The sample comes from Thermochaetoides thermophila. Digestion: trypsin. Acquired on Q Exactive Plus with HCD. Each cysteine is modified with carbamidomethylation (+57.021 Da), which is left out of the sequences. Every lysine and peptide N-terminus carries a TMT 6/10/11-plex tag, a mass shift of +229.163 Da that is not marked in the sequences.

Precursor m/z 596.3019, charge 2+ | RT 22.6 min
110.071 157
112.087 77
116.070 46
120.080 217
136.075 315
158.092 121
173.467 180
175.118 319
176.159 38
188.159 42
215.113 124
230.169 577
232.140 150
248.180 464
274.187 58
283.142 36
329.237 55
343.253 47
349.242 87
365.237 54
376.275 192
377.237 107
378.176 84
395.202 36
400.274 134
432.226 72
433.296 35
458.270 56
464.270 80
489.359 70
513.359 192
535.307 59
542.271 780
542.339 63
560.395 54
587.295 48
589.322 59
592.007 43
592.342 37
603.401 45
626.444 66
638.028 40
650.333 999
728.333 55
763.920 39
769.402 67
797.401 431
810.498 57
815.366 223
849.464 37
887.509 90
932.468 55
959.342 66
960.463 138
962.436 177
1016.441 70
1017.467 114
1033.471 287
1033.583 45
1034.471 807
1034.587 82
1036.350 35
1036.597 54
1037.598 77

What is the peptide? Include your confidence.
FSADFYGR
P(correct): 99%
Next best: none found

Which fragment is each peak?
immonium R-NH3	112.087
immonium F	120.080
immonium Y	136.075
y1-NH3	158.092
y1	175.118
y2-NH3	215.113
intact tag	230.169
y2	232.140
a1	349.242
b1	377.237
y3-NH3	378.176
y3	395.202
b2	464.270
b3	535.307
y4	542.271
precursor-H2O^2	587.295
b4	650.333
y6	728.333
a5	769.402
b5	797.401
y7	815.366
a6	932.468
b6	960.463

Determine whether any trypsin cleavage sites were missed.
Missed cleavages: none.